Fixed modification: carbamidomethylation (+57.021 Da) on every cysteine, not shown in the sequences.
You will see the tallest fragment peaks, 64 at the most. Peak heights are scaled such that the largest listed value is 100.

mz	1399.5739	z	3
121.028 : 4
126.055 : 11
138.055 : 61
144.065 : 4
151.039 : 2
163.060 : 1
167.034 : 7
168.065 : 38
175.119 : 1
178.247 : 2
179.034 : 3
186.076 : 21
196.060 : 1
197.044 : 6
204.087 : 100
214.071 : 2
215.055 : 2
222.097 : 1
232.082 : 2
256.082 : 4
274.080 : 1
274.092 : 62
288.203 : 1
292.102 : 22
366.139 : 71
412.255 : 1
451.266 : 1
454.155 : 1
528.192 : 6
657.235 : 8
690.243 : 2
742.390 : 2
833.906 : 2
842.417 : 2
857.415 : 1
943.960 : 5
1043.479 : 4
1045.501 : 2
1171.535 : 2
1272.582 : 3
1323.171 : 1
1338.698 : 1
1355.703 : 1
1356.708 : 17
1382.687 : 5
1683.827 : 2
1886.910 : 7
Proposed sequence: LANLTQGEDQYYLR carrying about 2513 Da of N-glycan of unsettled composition - fairly high
Precursor neutral mass: 4195.700 Da
What each peak is:
121.028 : 4 [?]
126.055 : 11 [?]
138.055 : 61 [HexNAc fragment oxonium]
144.065 : 4 [HexNAc fragment oxonium]
151.039 : 2 [?]
163.060 : 1 [?]
167.034 : 7 [?]
168.065 : 38 [HexNAc-2H2O oxonium]
175.119 : 1 [y1]
178.247 : 2 [?]
179.034 : 3 [?]
186.076 : 21 [HexNAc-H2O oxonium]
196.060 : 1 [?]
197.044 : 6 [?]
204.087 : 100 [HexNAc oxonium]
214.071 : 2 [?]
215.055 : 2 [?]
222.097 : 1 [?]
232.082 : 2 [?]
256.082 : 4 [?]
274.080 : 1 [?]
274.092 : 62 [NeuAc-H2O oxonium]
288.203 : 1 [y2]
292.102 : 22 [NeuAc oxonium]
366.139 : 71 [HexHexNAc oxonium]
412.255 : 1 [b4]
451.266 : 1 [y3]
454.155 : 1 [?]
528.192 : 6 [Hex2HexNAc oxonium]
657.235 : 8 [HexHexNAcNeuAc oxonium]
690.243 : 2 [?]
742.390 : 2 [y5]
833.906 : 2 [?]
842.417 : 2 [Y0^2]
857.415 : 1 [y6]
943.960 : 5 [Y1^2]
1043.479 : 4 [y8]
1045.501 : 2 [Y2^2]
1171.535 : 2 [y9]
1272.582 : 3 [y10]
1323.171 : 1 [?]
1338.698 : 1 [?]
1355.703 : 1 [?]
1356.708 : 17 [?]
1382.687 : 5 [?]
1683.827 : 2 [Y0]
1886.910 : 7 [Y1]

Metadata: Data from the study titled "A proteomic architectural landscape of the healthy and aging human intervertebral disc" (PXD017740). Sample origin: Homo sapiens. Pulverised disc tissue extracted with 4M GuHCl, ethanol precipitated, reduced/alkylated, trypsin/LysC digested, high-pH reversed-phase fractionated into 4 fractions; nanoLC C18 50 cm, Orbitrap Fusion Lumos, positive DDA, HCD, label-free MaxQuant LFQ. Conditions of this sample: material: intervertebral disc; extract: 4M guanidine hydrochloride extract, tryptic peptides; fraction: high pH reversed-phase fraction 2. Digestion enzyme: trypsin. For these measurements the instrument was Orbitrap Fusion Lumos and fragmentation was done by HCD.